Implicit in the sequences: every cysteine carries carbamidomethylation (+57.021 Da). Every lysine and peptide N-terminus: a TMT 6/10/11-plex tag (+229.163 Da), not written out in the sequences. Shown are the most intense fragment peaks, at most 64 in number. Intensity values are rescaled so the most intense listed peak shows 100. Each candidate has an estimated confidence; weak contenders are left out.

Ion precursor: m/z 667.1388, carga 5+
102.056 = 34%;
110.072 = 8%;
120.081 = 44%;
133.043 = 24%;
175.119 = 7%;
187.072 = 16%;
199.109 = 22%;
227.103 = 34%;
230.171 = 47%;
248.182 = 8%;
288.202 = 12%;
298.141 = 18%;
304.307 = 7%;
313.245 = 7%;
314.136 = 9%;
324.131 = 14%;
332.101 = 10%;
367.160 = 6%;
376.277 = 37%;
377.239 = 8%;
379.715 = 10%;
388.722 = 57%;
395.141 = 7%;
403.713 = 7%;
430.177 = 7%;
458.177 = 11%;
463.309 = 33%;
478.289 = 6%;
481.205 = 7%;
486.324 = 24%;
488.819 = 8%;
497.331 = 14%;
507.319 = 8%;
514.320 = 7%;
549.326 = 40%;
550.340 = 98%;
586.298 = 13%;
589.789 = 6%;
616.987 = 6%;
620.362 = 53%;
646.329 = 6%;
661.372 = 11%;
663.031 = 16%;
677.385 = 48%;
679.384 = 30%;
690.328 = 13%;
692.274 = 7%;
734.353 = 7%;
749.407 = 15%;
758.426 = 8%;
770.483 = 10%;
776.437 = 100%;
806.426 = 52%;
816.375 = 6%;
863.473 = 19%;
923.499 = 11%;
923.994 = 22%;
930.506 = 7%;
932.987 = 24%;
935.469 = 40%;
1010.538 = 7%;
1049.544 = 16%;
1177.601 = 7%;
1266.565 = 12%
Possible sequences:
1. FTAAGEECGNIQKPEACFSPESSK, probability 99%
PTMs: only the fixed ones; Molecular formula: C135[13C]12H230N33[15N]3O47S2; Mass error: +3.2 ppm; Precursor neutral mass: 3330.658 Da
Peak annotations: 102.056: immonium E, 120.081: immonium F, 133.043: immonium C(cam), 187.072: internal-GE, 199.109: internal-PE-CO, 227.103: internal-PE, 230.171: intact tag, 298.141: internal-PEA, 314.136: internal-SPE, 332.101: internal-CGN, 376.277: y1, 377.239: b1, 379.715: y5-H2O 2+, 388.722: y5 2+, 395.141: internal-CFS, 463.309: y2, 478.289: b2, 486.324: internal-QK, 549.326: b3, 550.340: y3, 620.362: b4, 661.372: y4-H2O, 677.385: b5, 679.384: y4, 692.274: internal-PEACFS, 734.353: y11 2+, 758.426: y5-H2O, 776.437: y5, 806.426: b6, 863.473: y6, 932.987: b13 2+, 935.469: b7, 1010.538: y7, 1266.565: b10

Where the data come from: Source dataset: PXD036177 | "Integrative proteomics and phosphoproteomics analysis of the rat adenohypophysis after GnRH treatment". Material from Rattus norvegicus was analysed. Sample details: material: adenohypophysis; multiplexed conditions: negative control and GnRH (gonadorelin) treated. Proteins were cut into peptides with trypsin. Fragmentation by HCD; spectra measured on Q Exactive HF.